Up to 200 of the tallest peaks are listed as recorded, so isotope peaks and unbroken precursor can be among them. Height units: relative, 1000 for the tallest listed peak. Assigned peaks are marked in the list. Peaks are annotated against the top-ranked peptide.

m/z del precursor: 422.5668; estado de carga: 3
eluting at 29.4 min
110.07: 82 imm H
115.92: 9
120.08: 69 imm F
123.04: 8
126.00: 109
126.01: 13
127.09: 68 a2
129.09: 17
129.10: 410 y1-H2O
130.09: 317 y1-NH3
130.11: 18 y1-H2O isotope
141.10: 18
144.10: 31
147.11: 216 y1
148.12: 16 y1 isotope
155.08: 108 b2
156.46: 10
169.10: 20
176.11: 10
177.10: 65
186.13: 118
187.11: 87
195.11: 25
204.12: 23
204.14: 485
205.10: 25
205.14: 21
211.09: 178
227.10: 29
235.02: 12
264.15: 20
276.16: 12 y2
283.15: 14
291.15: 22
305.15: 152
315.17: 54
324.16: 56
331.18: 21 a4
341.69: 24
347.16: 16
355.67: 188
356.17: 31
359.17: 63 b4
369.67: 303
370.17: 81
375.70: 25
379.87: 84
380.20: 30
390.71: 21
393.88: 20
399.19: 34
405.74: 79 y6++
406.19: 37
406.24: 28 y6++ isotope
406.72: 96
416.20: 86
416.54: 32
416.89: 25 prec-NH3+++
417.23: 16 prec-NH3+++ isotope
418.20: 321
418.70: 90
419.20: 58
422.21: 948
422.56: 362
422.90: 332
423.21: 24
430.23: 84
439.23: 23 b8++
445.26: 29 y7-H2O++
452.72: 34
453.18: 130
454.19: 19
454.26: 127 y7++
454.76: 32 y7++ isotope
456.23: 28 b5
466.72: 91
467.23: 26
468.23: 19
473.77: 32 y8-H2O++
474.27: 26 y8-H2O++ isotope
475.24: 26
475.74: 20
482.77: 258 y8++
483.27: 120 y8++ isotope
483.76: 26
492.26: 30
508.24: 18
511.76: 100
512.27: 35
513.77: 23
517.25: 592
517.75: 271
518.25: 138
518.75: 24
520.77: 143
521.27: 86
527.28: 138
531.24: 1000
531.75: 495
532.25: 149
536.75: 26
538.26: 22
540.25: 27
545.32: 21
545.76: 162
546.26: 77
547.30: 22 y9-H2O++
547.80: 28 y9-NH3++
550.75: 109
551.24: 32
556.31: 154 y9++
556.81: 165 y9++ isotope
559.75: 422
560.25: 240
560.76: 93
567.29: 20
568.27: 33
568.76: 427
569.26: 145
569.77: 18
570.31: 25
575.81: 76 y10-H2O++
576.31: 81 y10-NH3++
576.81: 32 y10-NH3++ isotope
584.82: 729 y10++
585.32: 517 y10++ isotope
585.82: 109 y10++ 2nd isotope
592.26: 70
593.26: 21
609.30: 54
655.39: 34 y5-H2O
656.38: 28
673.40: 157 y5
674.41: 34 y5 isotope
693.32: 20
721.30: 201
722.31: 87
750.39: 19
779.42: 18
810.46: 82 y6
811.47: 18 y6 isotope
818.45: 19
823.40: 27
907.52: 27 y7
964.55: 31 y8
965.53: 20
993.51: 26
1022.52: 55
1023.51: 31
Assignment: PGFGPHQRLEK
P(correct): 99%
Matched intensity: 29% | Bond coverage: 9 of 10 | From protein: Disintegrin and metalloproteinase domain-containing protein 17 (ADAM17, P78536) | Position in protein: 24-34 | Observed mass: 1264.679 Da | Stretches of unproven order: Q7-R8

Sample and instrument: Taxonomy: Homo sapiens. Method used for fragmentation: HCD.